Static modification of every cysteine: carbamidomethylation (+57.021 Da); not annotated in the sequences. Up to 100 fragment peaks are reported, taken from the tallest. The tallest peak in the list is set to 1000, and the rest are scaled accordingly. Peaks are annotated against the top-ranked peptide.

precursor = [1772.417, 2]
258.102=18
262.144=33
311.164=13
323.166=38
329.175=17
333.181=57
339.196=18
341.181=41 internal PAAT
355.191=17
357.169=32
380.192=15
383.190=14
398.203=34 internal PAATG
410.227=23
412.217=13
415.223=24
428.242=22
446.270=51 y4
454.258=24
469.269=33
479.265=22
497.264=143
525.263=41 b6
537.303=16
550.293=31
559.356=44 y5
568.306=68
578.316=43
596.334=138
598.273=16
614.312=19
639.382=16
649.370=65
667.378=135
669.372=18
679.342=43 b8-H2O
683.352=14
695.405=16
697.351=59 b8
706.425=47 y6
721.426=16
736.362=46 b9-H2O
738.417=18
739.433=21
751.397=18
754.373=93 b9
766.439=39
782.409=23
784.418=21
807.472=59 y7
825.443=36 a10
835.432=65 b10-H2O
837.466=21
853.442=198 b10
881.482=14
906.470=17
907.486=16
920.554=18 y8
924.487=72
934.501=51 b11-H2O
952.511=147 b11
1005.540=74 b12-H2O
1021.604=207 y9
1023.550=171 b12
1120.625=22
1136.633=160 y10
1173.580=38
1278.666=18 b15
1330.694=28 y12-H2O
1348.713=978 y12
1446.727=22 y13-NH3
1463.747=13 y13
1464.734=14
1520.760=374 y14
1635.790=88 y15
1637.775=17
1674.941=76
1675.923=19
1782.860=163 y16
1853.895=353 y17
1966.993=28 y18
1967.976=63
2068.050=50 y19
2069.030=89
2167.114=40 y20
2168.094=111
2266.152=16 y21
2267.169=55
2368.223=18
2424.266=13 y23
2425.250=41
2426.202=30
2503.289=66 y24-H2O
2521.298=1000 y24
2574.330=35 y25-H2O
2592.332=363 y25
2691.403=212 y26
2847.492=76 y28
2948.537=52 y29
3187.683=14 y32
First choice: VGEAPAATGVVAPGTVVTIAFDGDPDDTLTFLLASR
Confidence in the match: near certain, 99%
Alternative assignments: none
PTMs: none | Monoisotopic mass: 3542.8144 Da | Cleavages seen: 26 of 35 | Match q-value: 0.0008 | Protein: Transcription elongation factor GreA (greA, A0ABY3Z1D4) | Protein positions: 79-114 | Measured neutral mass: 3542.819 Da | Order not fixed by the main ion series: V1-A4, P5-A6, G14-T15, P25-D26, L33-R36

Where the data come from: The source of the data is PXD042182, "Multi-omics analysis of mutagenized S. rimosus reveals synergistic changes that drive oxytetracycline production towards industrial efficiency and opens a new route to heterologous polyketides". Organism(s): Streptomyces rimosus subsp. rimosus. Sample details: material: cells. Protein digestion was performed with trypsin. The instrument in this experiment was Q Exactive HF. These are deconvoluted peaks, so an ion of higher charge, the precursor included, can appear at its 1+ m/z.